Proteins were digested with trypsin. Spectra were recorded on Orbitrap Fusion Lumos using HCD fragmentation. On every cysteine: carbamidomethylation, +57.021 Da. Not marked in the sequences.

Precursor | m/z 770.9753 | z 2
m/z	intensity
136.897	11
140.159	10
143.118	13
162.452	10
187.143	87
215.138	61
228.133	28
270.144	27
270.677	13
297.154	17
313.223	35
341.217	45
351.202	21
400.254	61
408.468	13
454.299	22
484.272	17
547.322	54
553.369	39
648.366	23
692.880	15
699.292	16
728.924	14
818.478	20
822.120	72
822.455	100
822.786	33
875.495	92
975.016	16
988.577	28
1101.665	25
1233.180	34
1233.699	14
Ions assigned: [(875.495, "y9"), (547.322, "y5"), (341.217, "b4"), (553.369, "b6"), (313.223, "a4"), (228.133, "b3"), (988.577, "y10"), (1101.665, "y11"), (648.366, "y6"), (351.202, "y3"), (818.478, "y8"), (143.118, "a2")]
Peptide call: VAGLVLLGAVTPVFGK
Confidence: confident
Precursor mass error: -1.8 ppm | Matched intensity: 39% | Backbone bonds with an ion: 9 of 15